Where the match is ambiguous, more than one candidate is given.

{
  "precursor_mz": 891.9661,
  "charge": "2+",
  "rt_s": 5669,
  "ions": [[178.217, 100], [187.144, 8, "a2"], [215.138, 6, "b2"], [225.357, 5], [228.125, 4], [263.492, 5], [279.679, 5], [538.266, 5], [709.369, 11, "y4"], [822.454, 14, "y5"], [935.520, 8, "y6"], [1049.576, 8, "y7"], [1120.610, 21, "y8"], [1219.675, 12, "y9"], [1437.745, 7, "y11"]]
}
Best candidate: TLMSMVANLLYEK[+114.0429]R [99%]
Modified residues: a diglycine remnant of ubiquitin on K13
Elemental formula: C77H131N21O23S2
Calculated mass: 1781.9168 Da
Cleavages seen: 8 of 13
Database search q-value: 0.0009
Protein match: Proteasome subunit beta type-3 (PSMB3, P49720)
Protein's organism: Homo sapiens
Stretches of unproven order: T1-L2, S4-M5, Y11-R14

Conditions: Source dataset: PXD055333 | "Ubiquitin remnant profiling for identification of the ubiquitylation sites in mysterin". Derived from Homo sapiens. Conditions of this sample: strain: HEK293T; material: cells; genotype: mysterin RING finger and ATPase mutant (H4014N/K2426A/K2775A) overexpression; extract: K-ε-GG ubiquitin remnant peptide enrichment. Proteins were proteolysed with trypsin. Run on Orbitrap Fusion Lumos, fragmented with HCD.